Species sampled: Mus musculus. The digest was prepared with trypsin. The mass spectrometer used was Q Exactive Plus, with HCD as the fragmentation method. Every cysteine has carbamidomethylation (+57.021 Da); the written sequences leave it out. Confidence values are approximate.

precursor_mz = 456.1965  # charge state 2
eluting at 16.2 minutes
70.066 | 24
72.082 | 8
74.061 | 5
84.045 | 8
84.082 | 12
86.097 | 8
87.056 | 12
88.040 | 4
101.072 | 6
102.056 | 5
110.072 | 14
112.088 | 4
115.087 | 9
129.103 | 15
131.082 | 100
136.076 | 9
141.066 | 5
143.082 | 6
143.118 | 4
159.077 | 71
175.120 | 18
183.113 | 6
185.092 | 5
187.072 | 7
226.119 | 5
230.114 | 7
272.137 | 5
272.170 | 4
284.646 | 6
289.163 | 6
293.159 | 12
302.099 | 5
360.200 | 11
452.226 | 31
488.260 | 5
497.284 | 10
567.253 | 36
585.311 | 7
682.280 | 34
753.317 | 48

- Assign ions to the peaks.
  y1 +R	175.120
y2 +N	289.163
y3 +Y	452.226
y4 +D	567.253
y5 +D	682.280
y6 +A	753.317
b2 +SA	159.077
b3 +A	230.114
y2-NH3	272.137
b2-H2O	141.066
a2	131.082
internal-AA-CO	115.087
internal-AA	143.082
internal-AD	187.072
internal-ADD	302.099
imm. N	87.056
imm. D	88.040
imm. R-NH3	112.088
imm. Y	136.076

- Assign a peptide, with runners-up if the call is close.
  SAADDYNR, probability 0.99

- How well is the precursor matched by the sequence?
  By calculation the m/z is 456.1963, which means an error of +0.4 ppm.

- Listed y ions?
  y1, y2, y3, y4, y5 and y6.

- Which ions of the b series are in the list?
  b2 and b3.